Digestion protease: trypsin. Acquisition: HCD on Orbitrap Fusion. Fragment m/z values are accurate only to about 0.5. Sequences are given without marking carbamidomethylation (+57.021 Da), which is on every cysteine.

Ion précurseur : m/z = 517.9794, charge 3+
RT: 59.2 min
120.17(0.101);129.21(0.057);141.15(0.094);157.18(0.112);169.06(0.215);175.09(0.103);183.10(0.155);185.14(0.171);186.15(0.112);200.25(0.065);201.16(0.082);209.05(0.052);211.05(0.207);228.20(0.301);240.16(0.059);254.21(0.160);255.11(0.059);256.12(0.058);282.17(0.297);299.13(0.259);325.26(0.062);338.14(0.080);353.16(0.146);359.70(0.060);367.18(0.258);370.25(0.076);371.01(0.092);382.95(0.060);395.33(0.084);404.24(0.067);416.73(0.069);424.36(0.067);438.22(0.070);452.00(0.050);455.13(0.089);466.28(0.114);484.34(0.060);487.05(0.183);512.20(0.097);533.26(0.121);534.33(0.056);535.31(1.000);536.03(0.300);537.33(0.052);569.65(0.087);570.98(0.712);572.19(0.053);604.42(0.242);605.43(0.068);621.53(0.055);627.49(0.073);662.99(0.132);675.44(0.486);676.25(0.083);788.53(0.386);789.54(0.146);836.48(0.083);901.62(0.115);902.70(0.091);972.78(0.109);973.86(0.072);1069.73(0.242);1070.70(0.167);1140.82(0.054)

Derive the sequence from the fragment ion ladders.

Neutral precursor mass: 1550.916 Da, from m/z 517.9794 at charge 3+.

Stepping through the y ions from the C-terminus, beginning from water plus a proton (19.018):
y1 175.09: +156.07 = R
y3 404.24: +229.15 = tentatively D + N, or K/Q + T, order unknown
y4 533.26: +129.02 = E
y5 604.42: +71.16 = A
y6 675.44: +71.02 = A
y7 788.53: +113.09 = L/I
y8 901.62: +113.09 = L/I
y9 972.78: +71.16 = A
y10 1069.73: +96.95 = P
y11 1140.82: +71.09 = A
From the end of the y ladder to the whole peptide (MH+): 411.10 = residues left unassigned

Series: b; read from: N-terminus; start: a proton (1.007):
b2 228.20: +227.19 = tentatively A + R, or K/Q + V, or L/I + N, order unknown
b3 299.13: +70.93 = A

b 299.13 plus y 1140.82 differs from the neutral mass plus two protons by 112.98 = L/I

Combined: [227.19 Da]ALAPALLAAE[229.15 Da]R. These steps give only the mass of each gap. Read L as L or I.

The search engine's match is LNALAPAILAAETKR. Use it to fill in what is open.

Gap 227.19 -> LN (227.127)
Gap 229.15 -> TK (229.143)
Calculated mass 1550.914 Da; observed 1550.916 Da.

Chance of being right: 0.99
Marked peaks: y10++ at 535.31, y11++ at 570.98, y6 at 675.44, y7 at 788.53, b2 at 228.20, b3-NH3 at 282.17, b3 at 299.13, y10 at 1069.73, y5 at 604.42, y9++ at 487.05, y10 iso1 at 1070.70, y7 iso1 at 789.54, y13++ at 662.99, y4 at 533.26, y8 at 901.62, b5-NH3 at 466.28, y1-H2O at 157.18, y9 at 972.78, y1 at 175.09, parent-H2O+++ at 512.20, y6 iso1 at 676.25, y12++ at 627.49, y9 iso1 at 973.86, y5 iso1 at 605.43, y3 at 404.24, a2 at 200.25, b8++ at 382.95, y4 iso1 at 534.33, y11 at 1140.82